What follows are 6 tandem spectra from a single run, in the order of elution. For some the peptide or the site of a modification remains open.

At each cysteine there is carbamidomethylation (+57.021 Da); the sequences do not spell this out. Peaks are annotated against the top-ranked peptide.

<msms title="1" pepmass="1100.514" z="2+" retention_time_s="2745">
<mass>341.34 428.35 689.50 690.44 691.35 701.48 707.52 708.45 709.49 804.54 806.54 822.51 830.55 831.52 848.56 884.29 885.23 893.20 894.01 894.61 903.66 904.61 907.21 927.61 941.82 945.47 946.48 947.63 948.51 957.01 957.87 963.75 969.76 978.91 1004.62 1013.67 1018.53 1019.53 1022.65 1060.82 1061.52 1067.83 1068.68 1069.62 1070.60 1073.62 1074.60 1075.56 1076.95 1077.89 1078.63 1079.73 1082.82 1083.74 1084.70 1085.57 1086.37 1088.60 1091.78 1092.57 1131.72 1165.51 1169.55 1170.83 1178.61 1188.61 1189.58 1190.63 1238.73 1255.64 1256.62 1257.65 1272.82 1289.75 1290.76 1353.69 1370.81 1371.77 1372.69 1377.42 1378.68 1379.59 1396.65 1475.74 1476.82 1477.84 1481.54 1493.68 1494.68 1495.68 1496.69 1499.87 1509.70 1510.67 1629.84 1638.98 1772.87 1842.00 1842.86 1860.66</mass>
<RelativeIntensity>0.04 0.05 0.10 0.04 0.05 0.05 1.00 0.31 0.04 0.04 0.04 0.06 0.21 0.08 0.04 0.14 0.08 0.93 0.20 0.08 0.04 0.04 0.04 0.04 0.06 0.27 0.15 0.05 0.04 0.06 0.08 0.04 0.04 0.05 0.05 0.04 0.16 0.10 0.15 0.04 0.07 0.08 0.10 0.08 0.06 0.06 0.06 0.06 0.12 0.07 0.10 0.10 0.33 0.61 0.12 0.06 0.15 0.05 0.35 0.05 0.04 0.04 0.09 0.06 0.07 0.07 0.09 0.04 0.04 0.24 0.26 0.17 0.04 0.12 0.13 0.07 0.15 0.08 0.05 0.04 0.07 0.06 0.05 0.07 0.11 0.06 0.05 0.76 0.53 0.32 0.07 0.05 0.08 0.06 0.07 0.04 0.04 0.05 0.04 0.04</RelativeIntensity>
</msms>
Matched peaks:
y7 707.52
y8 822.51
y10 1022.65
y11 1169.55
y12 1256.62
y13 1370.81
y14 1499.87
y16 2+ 893.20
b7 701.48
b8 830.55
b11 1178.61
b13 1378.68
b14 1493.68
y7-H2O 689.50
y8-H2O 804.54
y10-H2O 1004.62
y12-H2O 1238.73
y13-NH3 1353.69
y16-H2O 2+ 884.29
b9-NH3 927.61
b14-H2O 1475.74
b14-NH3 1476.82
prec-H2O 2+ 1091.78
y7 isotope 708.45
b8 isotope 831.52
y12 isotope 1257.65
y13 isotope 1371.77
b13 isotope 1379.59
b14-NH3 isotope 1477.84
b14 isotope 1494.68
Proposed sequence: GVSGDREENSFSLN[Deamidated]SSISSAR (confidence 98%)

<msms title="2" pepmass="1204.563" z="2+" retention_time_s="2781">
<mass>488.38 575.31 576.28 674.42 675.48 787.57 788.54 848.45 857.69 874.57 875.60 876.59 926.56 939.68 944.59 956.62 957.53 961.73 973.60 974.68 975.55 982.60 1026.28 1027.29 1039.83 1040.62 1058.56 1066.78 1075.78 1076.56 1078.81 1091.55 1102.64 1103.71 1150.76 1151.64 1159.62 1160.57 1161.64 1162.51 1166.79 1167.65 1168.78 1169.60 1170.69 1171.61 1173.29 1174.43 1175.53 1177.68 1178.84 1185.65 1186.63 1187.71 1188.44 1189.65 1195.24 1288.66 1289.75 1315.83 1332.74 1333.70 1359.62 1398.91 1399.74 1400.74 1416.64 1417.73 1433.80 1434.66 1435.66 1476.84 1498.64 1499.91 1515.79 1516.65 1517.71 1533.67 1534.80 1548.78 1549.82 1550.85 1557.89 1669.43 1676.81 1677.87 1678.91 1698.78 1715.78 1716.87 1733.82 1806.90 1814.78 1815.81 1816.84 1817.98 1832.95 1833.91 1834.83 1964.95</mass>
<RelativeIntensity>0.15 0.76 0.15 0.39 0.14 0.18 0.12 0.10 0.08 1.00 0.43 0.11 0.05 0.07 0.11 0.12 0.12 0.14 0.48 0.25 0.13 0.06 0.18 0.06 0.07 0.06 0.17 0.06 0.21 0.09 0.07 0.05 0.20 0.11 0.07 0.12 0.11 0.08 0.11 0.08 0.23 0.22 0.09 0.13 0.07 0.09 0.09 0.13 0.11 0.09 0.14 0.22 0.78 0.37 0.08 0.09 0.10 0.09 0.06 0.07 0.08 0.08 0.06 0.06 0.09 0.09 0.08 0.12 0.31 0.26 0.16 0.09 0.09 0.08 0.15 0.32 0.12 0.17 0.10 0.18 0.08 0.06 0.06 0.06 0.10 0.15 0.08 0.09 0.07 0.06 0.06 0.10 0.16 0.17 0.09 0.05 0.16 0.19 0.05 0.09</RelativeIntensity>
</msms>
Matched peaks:
y4 488.38
y5 575.31
y6 674.42
y7 787.57
y8 874.57
y9 973.60
y10 1102.64
y12 1332.74
y13 1433.80
y14 1548.78
y15 1676.81
y18 2+ 982.60
y19 2+ 1026.28
y20 2+ 1075.78
b14 1533.67
b16 1733.82
b17 1832.95
y9-NH3 956.62
y11-H2O 1185.65
y12-NH3 1315.83
y20-H2O 2+ 1066.78
b10-NH3 1058.56
b12-NH3 1288.66
b13-H2O 1416.64
b14-H2O 1515.79
b14-NH3 1516.65
b16-H2O 1715.78
b11-H2O or y11-NH3 1186.63
prec-H2O 2+ 1195.24
y5 isotope 576.28
y6 isotope 675.48
y8 isotope 875.60
y9 isotope 974.68
y10 isotope 1103.71
b12-NH3 isotope 1289.75
y12 isotope 1333.70
b14-NH3 isotope 1517.71
b14 isotope 1534.80
y14 isotope 1549.82
b17 isotope 1833.91
Proposed sequence: QEVSGTEQDTETEVSLVSGQQR selected as M+1 (confidence 75%) / QEVSGTEQ[Deamidated]DTETEVSLVSGQQR (confidence 15%) / Q[Deamidated]EVSGTEQDTETEVSLVSGQQR (confidence 10%)
Deamidation and a 13C precursor both add about 1 Da.

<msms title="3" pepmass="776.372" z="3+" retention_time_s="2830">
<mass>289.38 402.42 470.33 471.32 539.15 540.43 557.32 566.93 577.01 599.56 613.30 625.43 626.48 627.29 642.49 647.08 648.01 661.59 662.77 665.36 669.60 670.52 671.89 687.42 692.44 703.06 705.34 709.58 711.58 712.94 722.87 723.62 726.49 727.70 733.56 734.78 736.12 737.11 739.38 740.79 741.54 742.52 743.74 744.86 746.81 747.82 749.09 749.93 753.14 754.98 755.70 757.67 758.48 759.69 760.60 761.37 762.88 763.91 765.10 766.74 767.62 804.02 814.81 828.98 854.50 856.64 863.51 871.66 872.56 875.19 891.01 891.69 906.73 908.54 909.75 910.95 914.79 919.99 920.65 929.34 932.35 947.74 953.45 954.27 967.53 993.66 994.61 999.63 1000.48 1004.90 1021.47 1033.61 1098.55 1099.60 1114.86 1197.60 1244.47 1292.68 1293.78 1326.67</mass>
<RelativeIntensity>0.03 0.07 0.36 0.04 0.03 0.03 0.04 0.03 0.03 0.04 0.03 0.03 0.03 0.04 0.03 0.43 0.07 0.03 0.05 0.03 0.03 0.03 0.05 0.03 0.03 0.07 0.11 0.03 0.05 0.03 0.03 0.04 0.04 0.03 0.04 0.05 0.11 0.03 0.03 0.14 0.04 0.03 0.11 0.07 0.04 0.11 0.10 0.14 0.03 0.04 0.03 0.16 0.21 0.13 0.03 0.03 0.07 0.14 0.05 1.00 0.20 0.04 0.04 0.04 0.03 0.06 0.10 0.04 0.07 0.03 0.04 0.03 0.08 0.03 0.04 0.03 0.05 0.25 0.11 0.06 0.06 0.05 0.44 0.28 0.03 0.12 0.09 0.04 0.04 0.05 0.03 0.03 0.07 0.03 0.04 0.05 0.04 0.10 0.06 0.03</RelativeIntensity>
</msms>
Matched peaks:
y4 470.33
y10 1000.48
b12 1098.55
b13 1197.60
b14 1326.67
b16 2+ 736.12
b19-H2O 2+ 863.51
b20-H2O 2+ 919.99
y14-NH3 2+ or y14-H2O 2+ 705.34
y4 isotope 471.32
b12 isotope 1099.60
Proposed sequence: GQGGAEVEGDVVVEGSGESLPPEK selected as M+1 (confidence 30%)

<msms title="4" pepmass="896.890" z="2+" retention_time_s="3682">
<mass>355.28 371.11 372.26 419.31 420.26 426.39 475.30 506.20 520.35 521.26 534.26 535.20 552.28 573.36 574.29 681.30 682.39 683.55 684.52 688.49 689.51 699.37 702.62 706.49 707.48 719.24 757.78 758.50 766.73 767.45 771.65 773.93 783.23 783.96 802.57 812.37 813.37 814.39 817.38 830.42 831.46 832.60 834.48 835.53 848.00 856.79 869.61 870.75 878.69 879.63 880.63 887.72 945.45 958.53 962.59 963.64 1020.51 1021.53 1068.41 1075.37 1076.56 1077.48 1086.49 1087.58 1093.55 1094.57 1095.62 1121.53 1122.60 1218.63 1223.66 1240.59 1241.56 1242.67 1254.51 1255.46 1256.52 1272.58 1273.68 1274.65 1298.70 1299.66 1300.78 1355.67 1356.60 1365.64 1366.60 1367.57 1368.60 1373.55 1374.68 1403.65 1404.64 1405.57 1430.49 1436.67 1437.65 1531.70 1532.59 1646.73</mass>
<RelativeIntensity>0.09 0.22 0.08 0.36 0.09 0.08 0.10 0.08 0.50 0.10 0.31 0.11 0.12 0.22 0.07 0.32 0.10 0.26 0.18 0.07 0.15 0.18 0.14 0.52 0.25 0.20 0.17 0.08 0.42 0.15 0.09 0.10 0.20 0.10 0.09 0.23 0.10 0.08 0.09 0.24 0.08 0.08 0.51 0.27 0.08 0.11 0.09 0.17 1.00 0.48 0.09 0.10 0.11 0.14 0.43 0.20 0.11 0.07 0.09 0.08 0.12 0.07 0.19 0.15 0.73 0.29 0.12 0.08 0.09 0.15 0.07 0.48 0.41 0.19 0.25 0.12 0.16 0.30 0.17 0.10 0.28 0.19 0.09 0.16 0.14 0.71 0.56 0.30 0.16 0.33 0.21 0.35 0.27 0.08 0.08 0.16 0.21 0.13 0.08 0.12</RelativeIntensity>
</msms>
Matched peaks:
y4 419.31
y5 520.35
y6 706.49
y7 834.48
y8 962.59
y9 1093.55
y10 1240.59
y11 1403.65
y11 2+ 702.62
y12 2+ 766.73
b4 552.28
b5 699.37
b6 830.42
b7 958.53
b8 1086.49
b9 1272.58
b10 1373.55
y6-H2O 688.49
y8-NH3 945.45
y9-NH3 1076.56
y10-NH3 1223.66
b3-H2O 371.11
b4-H2O 534.26
b5-H2O 681.30
b6-H2O 812.37
b8-H2O 1068.41
b9-H2O 1254.51
b10-H2O 1355.67
b12 or y12 1531.70
prec-H2O 2+ 887.72
y4 isotope 420.26
y5 isotope 521.26
y6 isotope 707.48
b6 isotope 831.46
y7 isotope 835.53
y8 isotope 963.64
y9-NH3 isotope 1077.48
b8 isotope 1087.58
y9 isotope 1094.57
y10 isotope 1241.56
b9-H2O isotope 1255.46
b9 isotope 1273.68
b10 isotope 1374.68
y11 isotope 1404.64
Proposed sequence: EMQYFMQQWTGTNK selected as M+1 (confidence 80%) / EMQYFMQQWTGTN[Deamidated]K (confidence 5%)

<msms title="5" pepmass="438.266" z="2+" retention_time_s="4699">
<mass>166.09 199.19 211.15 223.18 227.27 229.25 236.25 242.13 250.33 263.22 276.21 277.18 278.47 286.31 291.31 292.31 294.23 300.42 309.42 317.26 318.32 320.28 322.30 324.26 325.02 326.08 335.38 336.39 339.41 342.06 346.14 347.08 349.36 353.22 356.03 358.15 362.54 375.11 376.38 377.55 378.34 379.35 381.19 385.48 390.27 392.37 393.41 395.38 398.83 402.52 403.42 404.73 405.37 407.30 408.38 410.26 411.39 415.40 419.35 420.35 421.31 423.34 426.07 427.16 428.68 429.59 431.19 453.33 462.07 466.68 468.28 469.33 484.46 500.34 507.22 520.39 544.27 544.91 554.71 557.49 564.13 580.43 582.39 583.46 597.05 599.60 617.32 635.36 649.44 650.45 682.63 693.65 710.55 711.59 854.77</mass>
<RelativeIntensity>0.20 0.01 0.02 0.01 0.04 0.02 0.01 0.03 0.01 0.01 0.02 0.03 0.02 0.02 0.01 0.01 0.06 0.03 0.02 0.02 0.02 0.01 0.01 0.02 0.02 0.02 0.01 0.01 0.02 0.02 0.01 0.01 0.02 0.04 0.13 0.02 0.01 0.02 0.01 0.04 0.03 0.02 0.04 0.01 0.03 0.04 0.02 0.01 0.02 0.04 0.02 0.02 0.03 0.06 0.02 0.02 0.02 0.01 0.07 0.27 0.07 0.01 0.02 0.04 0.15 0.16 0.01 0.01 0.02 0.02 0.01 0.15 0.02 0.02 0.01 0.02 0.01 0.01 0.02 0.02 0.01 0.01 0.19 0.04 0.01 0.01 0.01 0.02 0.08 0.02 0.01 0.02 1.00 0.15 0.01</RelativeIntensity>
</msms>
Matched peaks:
y1 166.09
y2 294.23
y3 407.30
y5 649.44
b2 227.27
b4 469.33
b5 582.39
b6 710.55
y2-NH3 277.18
y3-NH3 390.27
prec-H2O 2+ 429.59
y3 isotope 408.38
b5 isotope 583.46
y5 isotope 650.45
b6 isotope 711.59
Proposed sequence: IIEILQF (confidence 98%)

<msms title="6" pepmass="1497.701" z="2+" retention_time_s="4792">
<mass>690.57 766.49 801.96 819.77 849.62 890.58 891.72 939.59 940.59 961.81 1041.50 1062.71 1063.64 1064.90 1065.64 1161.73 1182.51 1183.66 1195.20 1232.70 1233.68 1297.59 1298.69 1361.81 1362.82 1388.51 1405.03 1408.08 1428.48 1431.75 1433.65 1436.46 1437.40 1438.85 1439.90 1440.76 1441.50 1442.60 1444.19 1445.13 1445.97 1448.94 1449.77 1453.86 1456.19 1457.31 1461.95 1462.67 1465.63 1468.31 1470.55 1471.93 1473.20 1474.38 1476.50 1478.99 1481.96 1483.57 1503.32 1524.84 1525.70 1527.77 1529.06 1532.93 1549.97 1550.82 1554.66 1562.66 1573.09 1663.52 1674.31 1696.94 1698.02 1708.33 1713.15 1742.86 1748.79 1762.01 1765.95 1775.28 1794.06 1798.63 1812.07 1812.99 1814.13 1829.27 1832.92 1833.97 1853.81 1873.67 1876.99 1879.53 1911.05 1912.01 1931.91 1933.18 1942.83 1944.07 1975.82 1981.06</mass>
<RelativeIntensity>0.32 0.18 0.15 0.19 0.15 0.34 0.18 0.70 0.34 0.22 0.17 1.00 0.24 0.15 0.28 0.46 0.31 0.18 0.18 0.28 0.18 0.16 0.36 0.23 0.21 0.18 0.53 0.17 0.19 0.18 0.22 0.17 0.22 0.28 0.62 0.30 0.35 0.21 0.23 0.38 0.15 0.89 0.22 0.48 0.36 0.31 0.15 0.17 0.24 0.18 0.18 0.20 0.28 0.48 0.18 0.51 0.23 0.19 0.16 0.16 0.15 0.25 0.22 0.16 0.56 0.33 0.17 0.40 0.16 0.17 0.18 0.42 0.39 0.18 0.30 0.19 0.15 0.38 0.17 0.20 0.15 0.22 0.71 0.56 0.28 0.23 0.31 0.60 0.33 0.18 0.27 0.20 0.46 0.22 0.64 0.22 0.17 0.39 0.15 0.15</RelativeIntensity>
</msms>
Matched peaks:
y6 690.57
y7 819.77
y8 890.58
y9 961.81
y10 1062.71
y11 1161.73
y12 1232.70
y13 1361.81
y14 1448.94
y15 1549.97
y16 1696.94
y17 1812.07
y18 1911.05
y27 2+ 1439.90
b7 766.49
b11 1182.51
b12 1297.59
b16 1762.01
b17 1832.92
b18 1931.91
y15-NH3 1532.93
b8-H2O 849.62
b10-H2O 1065.64
b14-H2O 1527.77
y8 isotope 891.72
y10 isotope 1063.64
b11 isotope 1183.66
y12 isotope 1233.68
y13 isotope 1362.82
y14 isotope 1449.77
y15 isotope 1550.82
y16 isotope 1698.02
y17 isotope 1812.99
y18 isotope 1912.01
Proposed sequence: DAHDDIVTSEVDFTSEAVTAAETTEALR selected as M+1 (confidence 99%)

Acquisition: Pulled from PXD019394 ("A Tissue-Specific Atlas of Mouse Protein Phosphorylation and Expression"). Material from Mus musculus was analysed. Recorded for this sample: run type: fraction series; material: brain; extract: whole proteome, in-gel tryptic digest; fraction: 2. Digestion of the proteins employed trypsin. Note that the data were acquired on LTQ Orbitrap with CID fragmentation. Fragment tolerance: 0.5 m/z.